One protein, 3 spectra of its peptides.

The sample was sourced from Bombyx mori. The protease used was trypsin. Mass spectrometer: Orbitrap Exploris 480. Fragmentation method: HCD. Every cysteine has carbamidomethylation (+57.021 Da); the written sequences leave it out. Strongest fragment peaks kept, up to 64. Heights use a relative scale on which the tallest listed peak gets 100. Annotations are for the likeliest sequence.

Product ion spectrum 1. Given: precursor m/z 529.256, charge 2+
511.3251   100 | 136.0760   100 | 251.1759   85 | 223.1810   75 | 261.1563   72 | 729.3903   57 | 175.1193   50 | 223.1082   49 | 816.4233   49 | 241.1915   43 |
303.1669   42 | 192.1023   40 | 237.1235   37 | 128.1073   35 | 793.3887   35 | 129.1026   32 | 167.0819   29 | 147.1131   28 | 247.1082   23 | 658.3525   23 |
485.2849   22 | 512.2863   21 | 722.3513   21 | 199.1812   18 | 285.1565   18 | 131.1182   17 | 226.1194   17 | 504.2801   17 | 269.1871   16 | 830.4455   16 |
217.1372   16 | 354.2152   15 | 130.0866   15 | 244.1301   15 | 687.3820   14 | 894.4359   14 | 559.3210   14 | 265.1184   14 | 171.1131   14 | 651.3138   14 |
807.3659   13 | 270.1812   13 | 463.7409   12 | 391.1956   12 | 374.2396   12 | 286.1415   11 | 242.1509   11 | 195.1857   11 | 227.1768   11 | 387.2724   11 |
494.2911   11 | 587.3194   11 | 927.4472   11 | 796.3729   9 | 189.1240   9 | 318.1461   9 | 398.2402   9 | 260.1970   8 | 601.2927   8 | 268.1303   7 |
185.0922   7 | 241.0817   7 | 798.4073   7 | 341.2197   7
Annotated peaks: 136.0760 [Imm-Y]; 729.3903 [y7-CH4SO]; 175.1193 [y1]; 237.1235 [a2]; 793.3887 [y7]; 247.1082 [b2-H2O]; 658.3525 [y6-CH4SO]; 722.3513 [y6]; 504.2801 [y4]; 244.1301 [y4-NH3^2]; 894.4359 [y8]; 265.1184 [b2]; 651.3138 [y5]; 391.1956 [y3]; 587.3194 [y5-CH4SO]; 318.1461 [b3-H2O]
Leading candidate: YTAAM[Oxidation]ITDR, 99%

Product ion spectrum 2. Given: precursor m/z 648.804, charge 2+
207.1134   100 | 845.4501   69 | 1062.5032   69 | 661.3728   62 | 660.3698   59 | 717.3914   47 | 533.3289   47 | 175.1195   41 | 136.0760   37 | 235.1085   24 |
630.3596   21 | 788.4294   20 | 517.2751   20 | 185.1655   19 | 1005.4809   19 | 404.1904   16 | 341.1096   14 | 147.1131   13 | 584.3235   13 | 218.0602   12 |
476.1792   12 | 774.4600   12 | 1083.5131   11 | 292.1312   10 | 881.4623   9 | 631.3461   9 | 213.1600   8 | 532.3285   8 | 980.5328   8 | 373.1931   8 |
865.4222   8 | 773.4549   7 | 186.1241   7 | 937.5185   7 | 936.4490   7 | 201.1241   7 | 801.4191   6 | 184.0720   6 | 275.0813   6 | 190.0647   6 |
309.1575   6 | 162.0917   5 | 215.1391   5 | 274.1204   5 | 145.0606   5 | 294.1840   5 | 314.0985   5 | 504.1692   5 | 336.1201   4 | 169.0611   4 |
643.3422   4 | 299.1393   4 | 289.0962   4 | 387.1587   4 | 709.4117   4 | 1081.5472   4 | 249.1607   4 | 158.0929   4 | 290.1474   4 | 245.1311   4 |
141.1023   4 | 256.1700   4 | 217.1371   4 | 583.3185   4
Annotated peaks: 207.1134 [a2]; 845.4501 [y8]; 1062.5032 [y10]; 717.3914 [y6]; 175.1195 [y1]; 235.1085 [b2]; 630.3596 [y5]; 788.4294 [y7]; 517.2751 [y4]; 1005.4809 [y9]; 404.1904 [y3]; 218.0602 [internal GC]; 292.1312 [b3]; 201.1241 [internal SL]; 275.0813 [internal GCG]; 190.0647 [internal GC-CO]; 274.1204 [b3-H2O]; 289.0962 [internal CGA]; 158.0929 [y1-NH3]; 290.1474 [y2]
Leading candidate: SFGCGASLINDR, 99%

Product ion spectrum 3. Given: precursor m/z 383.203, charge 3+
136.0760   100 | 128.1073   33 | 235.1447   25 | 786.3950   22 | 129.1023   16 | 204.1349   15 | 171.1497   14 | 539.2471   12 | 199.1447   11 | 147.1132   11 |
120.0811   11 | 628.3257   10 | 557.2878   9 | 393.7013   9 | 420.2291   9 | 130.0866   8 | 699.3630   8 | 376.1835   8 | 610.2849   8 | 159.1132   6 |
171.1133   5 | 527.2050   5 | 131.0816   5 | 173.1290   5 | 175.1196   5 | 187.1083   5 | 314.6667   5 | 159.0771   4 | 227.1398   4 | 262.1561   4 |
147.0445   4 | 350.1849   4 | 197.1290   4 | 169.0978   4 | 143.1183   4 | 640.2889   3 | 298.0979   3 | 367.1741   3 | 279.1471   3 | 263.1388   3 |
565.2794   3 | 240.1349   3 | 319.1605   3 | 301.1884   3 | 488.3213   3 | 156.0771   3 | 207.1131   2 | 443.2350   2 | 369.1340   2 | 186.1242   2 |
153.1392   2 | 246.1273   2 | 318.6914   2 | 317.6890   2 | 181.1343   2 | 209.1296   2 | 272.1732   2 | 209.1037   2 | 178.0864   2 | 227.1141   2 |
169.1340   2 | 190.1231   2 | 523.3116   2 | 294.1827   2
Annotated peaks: 136.0760 [Imm-Y]; 235.1447 [a2]; 786.3950 [y7]; 129.1023 [y1-H2O]; 171.1497 [internal VV-CO]; 199.1447 [internal VV]; 147.1132 [y1]; 628.3257 [y5]; 557.2878 [y4]; 393.7013 [y7^2]; 420.2291 [y3]; 130.0866 [y1-NH3]; 699.3630 [y6]; 159.1132 [internal VS-CO]; 131.0816 [internal SA-CO]; 187.1083 [internal VS]; 314.6667 [y5^2]; 159.0771 [internal SA]; 350.1849 [y6^2]; 169.0978 [internal VS-H2O]; 298.0979 [internal HC]; 367.1741 [internal SAAH]; 279.1471 [y4^2]; 263.1388 [b2]; 443.2350 [y8^2]; 369.1340 [internal AHC]; 209.1037 [internal AH]
Leading candidate: YVVSAAHCLK, 99%

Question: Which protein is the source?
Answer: Peptidase S1 domain-containing protein (692777, A0A8R2LV40).

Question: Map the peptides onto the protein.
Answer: YTAAMITDR (226-234), SFGCGASLINDR (393-404), YVVSAAHCLK (405-414).

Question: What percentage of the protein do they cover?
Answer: 31 of the 611 residues, or 5%.